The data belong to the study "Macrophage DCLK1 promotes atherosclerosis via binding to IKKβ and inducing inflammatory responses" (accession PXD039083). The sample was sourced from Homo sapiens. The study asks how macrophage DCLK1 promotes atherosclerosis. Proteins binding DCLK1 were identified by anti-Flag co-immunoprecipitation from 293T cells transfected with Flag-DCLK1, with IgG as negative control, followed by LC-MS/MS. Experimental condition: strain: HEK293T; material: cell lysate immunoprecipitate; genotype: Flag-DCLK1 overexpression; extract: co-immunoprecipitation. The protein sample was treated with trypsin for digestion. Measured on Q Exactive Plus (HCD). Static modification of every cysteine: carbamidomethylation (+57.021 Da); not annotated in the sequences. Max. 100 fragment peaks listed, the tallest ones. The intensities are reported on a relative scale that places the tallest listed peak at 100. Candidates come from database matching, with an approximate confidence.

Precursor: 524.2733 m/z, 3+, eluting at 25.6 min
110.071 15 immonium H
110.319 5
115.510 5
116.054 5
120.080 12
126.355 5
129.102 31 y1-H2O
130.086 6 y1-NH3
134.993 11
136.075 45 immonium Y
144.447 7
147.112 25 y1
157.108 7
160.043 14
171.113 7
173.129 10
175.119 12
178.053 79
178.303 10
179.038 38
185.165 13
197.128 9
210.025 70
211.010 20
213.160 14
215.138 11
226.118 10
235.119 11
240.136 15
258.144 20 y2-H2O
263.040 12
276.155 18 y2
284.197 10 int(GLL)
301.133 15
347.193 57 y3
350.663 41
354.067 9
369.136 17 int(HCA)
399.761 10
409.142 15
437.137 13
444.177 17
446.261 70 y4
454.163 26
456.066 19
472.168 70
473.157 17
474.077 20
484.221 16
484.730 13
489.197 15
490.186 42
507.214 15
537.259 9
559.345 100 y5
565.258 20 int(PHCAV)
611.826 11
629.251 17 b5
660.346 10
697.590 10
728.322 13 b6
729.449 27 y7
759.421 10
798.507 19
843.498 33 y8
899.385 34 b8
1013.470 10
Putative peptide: YPHCAVNGLLVAEK
Confidence in the match: firm, 99%
Other candidates: nothing close
Mods: only the fixed ones
Elemental formula: C70H111N19O20S
Explained intensity: 39%
Bonds covered: 9 of 13
From protein: ER membrane protein complex subunit 8 (EMC8, O43402)
Precursor neutral mass: 1569.798 Da
Residues whose order the peaks leave open: Y1-A5